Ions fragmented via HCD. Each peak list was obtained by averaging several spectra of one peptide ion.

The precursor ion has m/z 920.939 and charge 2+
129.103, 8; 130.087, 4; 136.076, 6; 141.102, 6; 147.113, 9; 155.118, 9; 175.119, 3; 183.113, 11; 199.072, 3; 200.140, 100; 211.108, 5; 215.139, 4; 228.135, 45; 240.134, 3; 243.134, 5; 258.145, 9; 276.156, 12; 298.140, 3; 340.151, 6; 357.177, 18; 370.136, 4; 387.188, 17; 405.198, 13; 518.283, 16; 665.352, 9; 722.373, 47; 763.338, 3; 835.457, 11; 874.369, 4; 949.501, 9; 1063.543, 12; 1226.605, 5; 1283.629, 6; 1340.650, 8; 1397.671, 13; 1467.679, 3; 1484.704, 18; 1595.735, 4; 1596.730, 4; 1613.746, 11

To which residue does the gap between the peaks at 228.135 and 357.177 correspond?
Observed 129.042, residue mass 129.043, matched to glutamate (E).

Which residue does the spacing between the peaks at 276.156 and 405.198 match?
The spacing comes out at 129.042. That corresponds to glutamate (E), residue mass 129.043.

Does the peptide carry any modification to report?
The answer is no.

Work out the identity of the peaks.
147.113 (y1 +K), 276.156 (y2 +E), 405.198 (y3 +E), 518.283 (y4 +I), 665.352 (y5 +F), 722.373 (y6 +G), 835.457 (y7 +I), 949.501 (y8 +N), 1063.543 (y9 +N), 1226.605 (y10 +Y), 1283.629 (y11 +G), 1340.650 (y12 +G), 1397.671 (y13 +G), 1484.704 (y14 +S), 1613.746 (y15 +E), 228.135 (b2 +NI), 357.177 (b3 +E), 129.103 (y1-H2O), 130.087 (y1-NH3), 258.145 (y2-H2O), 387.188 (y3-H2O), 1467.679 (y14-NH3), 1595.735 (y15-H2O), 1596.730 (y15-NH3), 211.108 (b2-NH3), 340.151 (b3-NH3), 874.369 (b9-H2O), 200.140 (a2), 215.139 (internal IE-CO), 243.134 (internal IE), 136.076 (Imm-Y)

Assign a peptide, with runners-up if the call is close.
1. NIESGGGYNNIGFIEEK (very high, 99%)

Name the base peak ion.
What appears at m/z 200.140 is a2, namely the first 2 residues (NI), charge 1+, minus CO.

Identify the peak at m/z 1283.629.
At m/z 1283.629 the ion is y11, which denotes the last 11 residues (GYNNIGFIEEK), charge 1+.